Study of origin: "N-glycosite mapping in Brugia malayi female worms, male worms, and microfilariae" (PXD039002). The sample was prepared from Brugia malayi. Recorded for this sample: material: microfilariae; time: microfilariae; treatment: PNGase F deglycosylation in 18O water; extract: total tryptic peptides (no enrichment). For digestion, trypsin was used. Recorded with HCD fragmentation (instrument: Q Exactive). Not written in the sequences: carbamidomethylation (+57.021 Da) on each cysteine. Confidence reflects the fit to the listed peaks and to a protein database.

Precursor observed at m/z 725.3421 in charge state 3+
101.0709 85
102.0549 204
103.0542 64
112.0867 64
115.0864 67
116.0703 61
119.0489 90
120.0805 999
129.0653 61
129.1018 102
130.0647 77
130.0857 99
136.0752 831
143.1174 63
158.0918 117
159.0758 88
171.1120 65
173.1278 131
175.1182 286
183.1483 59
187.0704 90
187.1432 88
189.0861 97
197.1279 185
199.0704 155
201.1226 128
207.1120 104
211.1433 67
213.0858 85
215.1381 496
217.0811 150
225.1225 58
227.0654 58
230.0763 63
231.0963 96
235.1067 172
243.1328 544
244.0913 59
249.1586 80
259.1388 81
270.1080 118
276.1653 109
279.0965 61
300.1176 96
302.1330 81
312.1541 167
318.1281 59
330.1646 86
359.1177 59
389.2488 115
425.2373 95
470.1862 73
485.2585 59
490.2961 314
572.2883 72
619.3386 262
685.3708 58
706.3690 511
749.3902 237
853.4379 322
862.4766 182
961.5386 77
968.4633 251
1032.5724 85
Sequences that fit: {"LEIESLYDNEDFSETLTR": "confident"}
Calculated monoisotopic mass: 2173.0063 Da | Error: -0.8 ppm | Explained intensity: 75% | Backbone bonds with an ion: 12 of 17 | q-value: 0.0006 | Source protein: Endoplasmic reticulum chaperone BIP (Bm13661, A0A0H5S5G0) | Species: Brugia malayi | Observed mass: 2173.004 Da | Order not shown by the fragments: L1-E2, I3-E4, Y7-E10
Peak assignments:
| m/z | ion |
|---|---|
| 102.0549 | immonium E |
| 112.0867 | immonium R-NH3 |
| 120.0805 | immonium F |
| 136.0752 | immonium Y |
| 158.0918 | y1-NH3 |
| 173.1278 | int. SL-CO |
| 175.1182 | y1 |
| 189.0861 | int. ES-CO |
| 199.0704 | int. ES-H2O |
| 201.1226 | int. SL |
| 207.1120 | int. FS-CO |
| 213.0858 | int. ET-H2O |
| 215.1381 | a2 |
| 217.0811 | int. ES |
| 225.1225 | b2-H2O |
| 230.0763 | int. DN |
| 231.0963 | int. ET |
| 235.1067 | int. FS |
| 243.1328 | b2 |
| 244.0913 | int. NE |
| 259.1388 | y2-NH3 |
| 276.1653 | y2 |
| 279.0965 | int. YD |
| 300.1176 | int. SET-H2O |
| 312.1541 | int. IES-H2O |
| 318.1281 | int. SET |
| 330.1646 | int. IES |
| 359.1177 | int. DNE |
| 389.2488 | y3 |
| 485.2585 | b4 |
| 490.2961 | y4 |
| 572.2883 | b5 |
| 619.3386 | y5 |
| 685.3708 | b6 |
| 706.3690 | y6 |
| 853.4379 | y7 |
| 968.4633 | y8 |
Apparently also in the isolation window: DATEAVLGQFLER, charge 2, m/z 724.87; its peaks: b2 187.0704, y6 749.3902, y7 862.4766, y8 961.5386, y9 1032.5724